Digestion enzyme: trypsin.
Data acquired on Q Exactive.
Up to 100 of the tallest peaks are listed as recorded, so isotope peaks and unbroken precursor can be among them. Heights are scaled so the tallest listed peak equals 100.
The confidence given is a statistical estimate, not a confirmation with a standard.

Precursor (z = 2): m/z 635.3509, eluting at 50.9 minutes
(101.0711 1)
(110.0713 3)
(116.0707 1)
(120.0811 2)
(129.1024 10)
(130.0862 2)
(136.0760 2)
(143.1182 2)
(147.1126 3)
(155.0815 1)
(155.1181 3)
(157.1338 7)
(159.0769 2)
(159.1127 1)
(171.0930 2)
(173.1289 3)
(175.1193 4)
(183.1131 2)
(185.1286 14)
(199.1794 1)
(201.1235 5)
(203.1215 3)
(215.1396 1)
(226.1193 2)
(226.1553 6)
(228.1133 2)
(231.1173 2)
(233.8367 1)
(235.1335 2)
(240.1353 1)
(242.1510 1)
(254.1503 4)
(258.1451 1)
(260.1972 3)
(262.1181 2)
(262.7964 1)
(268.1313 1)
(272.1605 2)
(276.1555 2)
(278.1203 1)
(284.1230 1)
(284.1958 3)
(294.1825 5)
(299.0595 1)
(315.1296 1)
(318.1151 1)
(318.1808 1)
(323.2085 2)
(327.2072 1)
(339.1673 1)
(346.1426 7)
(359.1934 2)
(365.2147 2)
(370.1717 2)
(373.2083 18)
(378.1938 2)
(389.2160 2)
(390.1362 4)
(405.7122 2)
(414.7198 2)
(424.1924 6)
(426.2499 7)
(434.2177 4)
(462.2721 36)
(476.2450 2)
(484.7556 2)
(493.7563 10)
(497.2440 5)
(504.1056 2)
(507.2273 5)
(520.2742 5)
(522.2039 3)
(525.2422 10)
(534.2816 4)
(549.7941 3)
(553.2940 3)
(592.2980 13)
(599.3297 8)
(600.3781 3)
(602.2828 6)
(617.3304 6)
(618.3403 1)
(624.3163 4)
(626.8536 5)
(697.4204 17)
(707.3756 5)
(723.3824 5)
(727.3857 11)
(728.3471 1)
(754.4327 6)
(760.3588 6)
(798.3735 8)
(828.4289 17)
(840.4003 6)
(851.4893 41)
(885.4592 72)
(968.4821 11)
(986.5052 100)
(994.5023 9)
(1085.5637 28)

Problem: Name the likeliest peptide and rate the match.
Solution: IAVTGTGAHPAFK - 99%

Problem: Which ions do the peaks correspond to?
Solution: y1 (147.1126) | y2 (294.1825) | y3 (365.2147) | y4 (462.2721) | y5 (599.3297) | y7 (727.3857) | y8 (828.4289) | y8 2+ (414.7198) | y9 (885.4592) | y10 (986.5052) | y10 2+ (493.7563) | y11 (1085.5637) | b2 (185.1286) | b3 (284.1958) | y1-H2O (129.1024) | y1-NH3 (130.0862) | y8-H2O 2+ (405.7122) | y10-H2O (968.4821) | y10-H2O 2+ (484.7556) | y11-H2O 2+ (534.2816) | b12-H2O 2+ (553.2940) | a2 (157.1338) | int TG (159.0769) | int VT-CO (173.1289) | int VT-H2O (183.1131) | int VT (201.1235) | int VTG-H2O (240.1353) | int AVT-H2O (254.1503) | int VTG (258.1451) | int AVT (272.1605) | int VTGT (359.1934) | Imm-H (110.0713) | Imm-F (120.0811)

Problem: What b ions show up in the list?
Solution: b2 and b3.

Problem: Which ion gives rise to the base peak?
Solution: At m/z 986.5052: y10, corresponding to the last 10 residues (TGTGAHPAFK), charge 1+.

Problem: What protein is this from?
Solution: Glutathione peroxidase 7 (Gpx7, Q99LJ6), residues 117 to 129.

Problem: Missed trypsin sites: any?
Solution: None.